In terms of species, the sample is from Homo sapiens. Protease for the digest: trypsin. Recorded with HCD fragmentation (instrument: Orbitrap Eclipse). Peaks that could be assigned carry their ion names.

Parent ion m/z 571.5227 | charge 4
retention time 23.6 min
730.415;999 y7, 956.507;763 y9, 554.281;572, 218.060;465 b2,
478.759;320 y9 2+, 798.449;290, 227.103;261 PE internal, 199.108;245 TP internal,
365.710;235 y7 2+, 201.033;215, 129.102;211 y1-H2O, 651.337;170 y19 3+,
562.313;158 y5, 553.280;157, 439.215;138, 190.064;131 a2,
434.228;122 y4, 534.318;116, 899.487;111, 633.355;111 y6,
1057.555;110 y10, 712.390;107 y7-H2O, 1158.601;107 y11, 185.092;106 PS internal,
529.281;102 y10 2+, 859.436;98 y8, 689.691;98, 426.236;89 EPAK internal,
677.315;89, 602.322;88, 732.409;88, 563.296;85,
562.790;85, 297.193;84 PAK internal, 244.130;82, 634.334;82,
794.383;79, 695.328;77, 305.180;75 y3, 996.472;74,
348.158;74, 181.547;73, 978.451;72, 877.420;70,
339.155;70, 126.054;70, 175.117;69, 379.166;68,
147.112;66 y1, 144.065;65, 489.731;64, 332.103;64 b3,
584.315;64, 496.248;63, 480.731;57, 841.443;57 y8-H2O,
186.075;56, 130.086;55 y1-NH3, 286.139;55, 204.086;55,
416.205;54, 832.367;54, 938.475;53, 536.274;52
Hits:
  GC[+57.0215]NPSGHTQSVTTPEPAKEGTK (prob. 99%)
Elemental formula: C93H151N29O36S | Precursor error: +0.9 ppm | Backbone bonds with an ion: 12 of 21 | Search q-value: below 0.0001 | Measured neutral mass: 2282.062 Da